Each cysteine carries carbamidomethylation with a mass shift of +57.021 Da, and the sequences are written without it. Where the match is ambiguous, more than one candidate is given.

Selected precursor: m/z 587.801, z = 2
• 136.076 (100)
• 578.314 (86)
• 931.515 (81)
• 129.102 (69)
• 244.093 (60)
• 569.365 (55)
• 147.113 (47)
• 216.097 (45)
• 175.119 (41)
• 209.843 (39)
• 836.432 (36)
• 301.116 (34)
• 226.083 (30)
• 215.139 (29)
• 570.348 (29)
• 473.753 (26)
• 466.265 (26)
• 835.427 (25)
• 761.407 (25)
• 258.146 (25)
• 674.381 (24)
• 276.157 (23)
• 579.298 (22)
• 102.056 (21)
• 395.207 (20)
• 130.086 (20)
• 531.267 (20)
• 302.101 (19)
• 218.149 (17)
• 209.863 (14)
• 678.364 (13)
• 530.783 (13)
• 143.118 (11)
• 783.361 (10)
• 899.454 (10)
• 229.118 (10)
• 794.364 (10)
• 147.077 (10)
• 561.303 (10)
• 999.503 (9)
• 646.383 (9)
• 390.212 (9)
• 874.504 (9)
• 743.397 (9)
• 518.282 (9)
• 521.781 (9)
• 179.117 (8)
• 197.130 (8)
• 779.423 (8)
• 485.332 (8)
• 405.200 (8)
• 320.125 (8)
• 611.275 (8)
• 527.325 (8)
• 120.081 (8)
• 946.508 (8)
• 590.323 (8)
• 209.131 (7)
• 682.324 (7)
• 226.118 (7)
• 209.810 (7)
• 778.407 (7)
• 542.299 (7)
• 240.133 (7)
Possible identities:
#1 NEGIDKLEEK (0.99)
Mods: none | Elemental formula: C49H83N13O20 | Explained intensity: 43% | Taxon: Liquorilactobacillus hordei | Measured neutral mass: 1173.587 Da | Residues the ladder does not order: none
Identified fragments: 102.056: imm. E | 129.102: y1-H2O | 130.086: y1-NH3 | 147.113: y1 | 216.097: a2 | 226.083: b2-H2O | 244.093: b2 | 258.146: y2-H2O | 276.157: y2 | 301.116: b3 | 405.200: y3 | 466.265: y8++ | 518.282: y4 | 521.781: y9-H2O++ | 530.783: y9++ | 579.298: p-NH3++ | 646.383: y5 | 743.397: y6-H2O | 761.407: y6 | 874.504: y7 | 899.454: b8 | 931.515: y8

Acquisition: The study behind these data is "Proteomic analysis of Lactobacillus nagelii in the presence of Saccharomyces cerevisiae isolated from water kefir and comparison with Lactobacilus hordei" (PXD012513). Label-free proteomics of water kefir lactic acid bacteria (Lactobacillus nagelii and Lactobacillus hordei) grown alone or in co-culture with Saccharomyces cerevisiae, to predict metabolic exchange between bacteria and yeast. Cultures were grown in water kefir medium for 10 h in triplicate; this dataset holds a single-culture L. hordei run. Conditions of this sample: organism: Liquorilactobacillus hordei; strain: TMW 1.1822; material: whole culture cells; treatment: none (single culture); time: 10 hour; medium: water kefir medium. The enzyme used for digestion was trypsin. Spectra from Q Exactive HF, fragmentation method HCD.